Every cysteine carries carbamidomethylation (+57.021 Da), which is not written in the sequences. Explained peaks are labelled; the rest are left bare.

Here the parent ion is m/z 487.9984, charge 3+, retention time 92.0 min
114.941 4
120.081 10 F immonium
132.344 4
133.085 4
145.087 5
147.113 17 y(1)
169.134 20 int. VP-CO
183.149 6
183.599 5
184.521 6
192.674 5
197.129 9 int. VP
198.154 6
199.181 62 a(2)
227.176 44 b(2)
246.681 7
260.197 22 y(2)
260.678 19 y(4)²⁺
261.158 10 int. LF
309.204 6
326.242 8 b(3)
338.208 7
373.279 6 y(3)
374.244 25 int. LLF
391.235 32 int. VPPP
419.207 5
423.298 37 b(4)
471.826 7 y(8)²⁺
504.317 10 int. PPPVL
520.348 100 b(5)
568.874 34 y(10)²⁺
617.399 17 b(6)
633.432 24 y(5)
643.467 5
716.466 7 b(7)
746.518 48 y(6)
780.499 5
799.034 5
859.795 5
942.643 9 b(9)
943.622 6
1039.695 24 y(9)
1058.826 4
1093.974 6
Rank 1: LIVPPPVLLFLLK
P(correct): 0.99
Could also be: nothing close
Theoretical neutral mass: 1460.9734 Da | Matched intensity: 85% | Bond coverage: 11 of 12 | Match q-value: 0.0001 | Protein match: Firefly luciferase (PSYICH_LOCUS8292, A0A9P0CWL5) | Taxon: Psylliodes chrysocephalus | Stretches of unproven order: none

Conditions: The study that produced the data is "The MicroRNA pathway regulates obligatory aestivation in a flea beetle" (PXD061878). Sample from Psylliodes chrysocephalus. The sample: material: whole body, adult females (pool of 4). Enzymatic digestion was performed using trypsin. Run on Q Exactive, fragmented with HCD.